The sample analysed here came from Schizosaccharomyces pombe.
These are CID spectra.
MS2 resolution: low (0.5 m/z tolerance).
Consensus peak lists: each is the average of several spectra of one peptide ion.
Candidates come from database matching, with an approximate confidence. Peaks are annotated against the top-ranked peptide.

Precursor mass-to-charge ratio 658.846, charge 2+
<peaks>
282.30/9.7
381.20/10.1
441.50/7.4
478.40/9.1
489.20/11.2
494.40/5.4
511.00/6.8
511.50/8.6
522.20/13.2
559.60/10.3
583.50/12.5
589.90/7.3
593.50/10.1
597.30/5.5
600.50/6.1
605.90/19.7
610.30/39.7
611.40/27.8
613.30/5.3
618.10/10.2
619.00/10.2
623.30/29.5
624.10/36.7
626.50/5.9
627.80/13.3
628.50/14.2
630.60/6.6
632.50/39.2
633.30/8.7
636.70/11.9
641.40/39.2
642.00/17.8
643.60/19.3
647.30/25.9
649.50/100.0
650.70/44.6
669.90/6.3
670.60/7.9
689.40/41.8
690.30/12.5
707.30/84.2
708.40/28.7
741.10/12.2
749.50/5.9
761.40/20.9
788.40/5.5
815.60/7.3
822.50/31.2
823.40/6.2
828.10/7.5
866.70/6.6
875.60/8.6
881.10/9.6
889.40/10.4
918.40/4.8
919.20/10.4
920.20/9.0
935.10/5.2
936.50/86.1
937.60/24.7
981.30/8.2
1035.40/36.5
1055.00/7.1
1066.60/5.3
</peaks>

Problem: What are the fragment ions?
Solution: 282.30 -> b3, 381.20 -> b4, 478.40 -> b5-NH3, 610.30 -> y5 or b6, 623.30 -> y11^2, 649.50 -> precursor-H2O^2, 707.30 -> y6, 708.40 -> y6 13C, 788.40 -> b8-H2O, 822.50 -> y7, 823.40 -> y7 13C, 918.40 -> y8-H2O, 936.50 -> y8, 937.60 -> y8 13C, 1035.40 -> y9, 1066.60 -> b10-NH3

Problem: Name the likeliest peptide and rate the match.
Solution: APLVNDPVNYSK
Posterior probability: 99%

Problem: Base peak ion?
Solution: The m/z 649.50 peak is precursor-H2O^2, meaning the whole peptide after loss of water.